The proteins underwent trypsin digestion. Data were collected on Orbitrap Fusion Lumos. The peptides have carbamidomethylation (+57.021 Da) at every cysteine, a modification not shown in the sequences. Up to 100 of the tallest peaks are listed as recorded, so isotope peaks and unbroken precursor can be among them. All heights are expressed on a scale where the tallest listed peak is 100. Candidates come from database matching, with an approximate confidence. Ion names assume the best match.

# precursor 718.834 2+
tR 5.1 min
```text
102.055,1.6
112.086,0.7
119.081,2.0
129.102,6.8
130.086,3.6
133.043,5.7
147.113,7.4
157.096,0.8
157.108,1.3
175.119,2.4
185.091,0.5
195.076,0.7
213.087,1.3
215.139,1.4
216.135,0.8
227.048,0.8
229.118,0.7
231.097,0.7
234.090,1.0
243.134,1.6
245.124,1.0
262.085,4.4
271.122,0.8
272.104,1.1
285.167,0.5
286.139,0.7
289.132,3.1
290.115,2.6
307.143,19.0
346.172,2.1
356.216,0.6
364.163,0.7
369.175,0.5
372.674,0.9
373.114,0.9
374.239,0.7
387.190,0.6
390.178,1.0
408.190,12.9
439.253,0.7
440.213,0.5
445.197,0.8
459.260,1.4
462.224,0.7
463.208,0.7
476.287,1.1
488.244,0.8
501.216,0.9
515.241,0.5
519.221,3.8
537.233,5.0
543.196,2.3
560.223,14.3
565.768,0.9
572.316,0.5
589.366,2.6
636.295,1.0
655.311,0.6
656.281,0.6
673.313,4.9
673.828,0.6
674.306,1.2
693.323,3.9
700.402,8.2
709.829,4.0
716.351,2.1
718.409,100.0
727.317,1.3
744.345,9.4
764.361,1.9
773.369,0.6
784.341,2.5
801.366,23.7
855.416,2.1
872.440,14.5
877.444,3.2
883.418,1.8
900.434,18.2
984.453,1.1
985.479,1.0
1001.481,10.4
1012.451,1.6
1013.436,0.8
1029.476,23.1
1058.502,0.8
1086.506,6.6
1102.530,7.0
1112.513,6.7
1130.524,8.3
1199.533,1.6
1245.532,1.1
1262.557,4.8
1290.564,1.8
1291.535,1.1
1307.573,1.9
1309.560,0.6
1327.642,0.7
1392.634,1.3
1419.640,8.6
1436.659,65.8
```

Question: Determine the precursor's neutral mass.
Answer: (m/z − 1.00728) × 2 = 1435.653 Da.

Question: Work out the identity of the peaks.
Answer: parent at 1436.659, b7 at 801.366, b9 at 1029.476, y2 at 307.143, b8 at 900.434, a8 at 872.440, b4 at 560.223, y3 at 408.190, a9 at 1001.481, b6 at 744.345, b10 at 1130.524, y1 at 147.113, a10 at 1102.530, y1-H2O at 129.102, b10-H2O at 1112.513, immonium C(cam) at 133.043, y4 at 537.233, b5 at 673.313, y11-H2O at 1262.557, int(TC) at 262.085, parent-H2O++ at 709.829, y6 at 693.323, y4-H2O at 519.221, y1-NH3 at 130.086, y8 at 877.444, y2-H2O at 289.132, y2-NH3 at 290.115, b7-NH3 at 784.341, b4-NH3 at 543.196, a6 at 716.351, y7 at 764.361, b11 at 1290.564, immonium E at 102.055, b9-NH3 at 1012.451, int(ET-H2O) at 213.087, b6-NH3 at 727.317, y3-H2O at 390.178, y5 at 636.295, int(TC-CO) at 234.090, b6++ at 372.674, b10++ at 565.768, b3 at 445.197, int(GV) at 157.096, immonium R-NH3 at 112.086, int(DL) at 229.118, int(GVE) at 286.139, b6-NH3++ at 364.163, int(ET) at 231.097, b5-NH3 at 656.281, a7 at 773.369, int(GVET) at 387.190, b2 at 285.167, b9++ at 515.241

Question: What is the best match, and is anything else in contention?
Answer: RQCDLAGVETCK (firm, 99%)

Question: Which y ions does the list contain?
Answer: y1, y2, y3, y4, y5, y6, y7 and y8.